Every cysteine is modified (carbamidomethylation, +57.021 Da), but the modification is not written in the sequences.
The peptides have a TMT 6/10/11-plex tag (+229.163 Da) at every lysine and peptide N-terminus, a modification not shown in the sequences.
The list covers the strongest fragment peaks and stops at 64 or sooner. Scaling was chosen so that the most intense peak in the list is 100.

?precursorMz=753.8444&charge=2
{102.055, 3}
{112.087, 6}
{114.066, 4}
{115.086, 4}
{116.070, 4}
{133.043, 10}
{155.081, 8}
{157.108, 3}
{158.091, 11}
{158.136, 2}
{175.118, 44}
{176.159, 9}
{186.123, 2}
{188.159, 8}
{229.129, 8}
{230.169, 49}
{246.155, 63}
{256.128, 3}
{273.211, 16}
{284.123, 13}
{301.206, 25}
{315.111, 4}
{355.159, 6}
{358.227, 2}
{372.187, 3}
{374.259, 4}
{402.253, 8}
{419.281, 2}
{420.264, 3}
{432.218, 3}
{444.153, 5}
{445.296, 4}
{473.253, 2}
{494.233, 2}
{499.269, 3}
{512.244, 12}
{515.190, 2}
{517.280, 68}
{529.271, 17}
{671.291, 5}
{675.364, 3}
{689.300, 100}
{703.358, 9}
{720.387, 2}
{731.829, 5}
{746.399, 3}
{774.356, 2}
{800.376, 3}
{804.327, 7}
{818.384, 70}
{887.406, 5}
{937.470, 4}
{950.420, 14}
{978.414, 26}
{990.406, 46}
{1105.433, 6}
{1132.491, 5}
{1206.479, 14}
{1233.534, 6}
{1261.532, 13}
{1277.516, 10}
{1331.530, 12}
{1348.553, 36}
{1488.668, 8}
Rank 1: ATDWDCPGEAR 0.99
Mods: only the fixed ones | Precursor error: -1.9 ppm | Share of listed intensity explained: 83% | Bonds covered: 10 of 10 | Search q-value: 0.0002 | Observed mass: 1505.674 Da | Residues the ladder does not order: none
Marked peaks: {"175.12": "y1", "246.16": "y2", "432.22": "y4", "529.27": "y5", "689.30": "y6", "804.33": "y7", "990.41": "y8", "1105.43": "y9", "1206.48": "y10", "301.21": "b1", "402.25": "b2", "517.28": "b3", "703.36": "b4", "818.38": "b5", "978.41": "b6", "1132.49": "b8", "1261.53": "b9", "157.11": "y1-H2O", "158.09": "y1-NH3", "229.13": "y2-NH3", "512.24": "y5-NH3", "671.29": "y6-H2O", "499.27": "b3-H2O", "800.38": "b5-H2O", "273.21": "a1", "374.26": "a2", "675.36": "a4", "950.42": "a6", "1233.53": "a9", "155.08": "int(PG)", "284.12": "int(PGE)", "315.11": "int(CPG)", "355.16": "int(PGEA)", "444.15": "int(CPGE)", "102.06": "imm. E", "112.09": "imm. R-NH3", "133.04": "imm. C(cam)", "230.17": "whole tag"}

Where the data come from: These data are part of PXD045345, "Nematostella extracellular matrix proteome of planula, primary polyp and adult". The sample derives from Nematostella vectensis. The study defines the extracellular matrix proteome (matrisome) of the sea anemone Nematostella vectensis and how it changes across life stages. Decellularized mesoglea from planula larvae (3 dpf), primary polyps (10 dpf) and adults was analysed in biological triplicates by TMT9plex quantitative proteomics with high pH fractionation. Conditions of this sample: material: decellularized mesoglea (extracellular matrix). The proteins underwent trypsin digestion. Acquired on Q Exactive.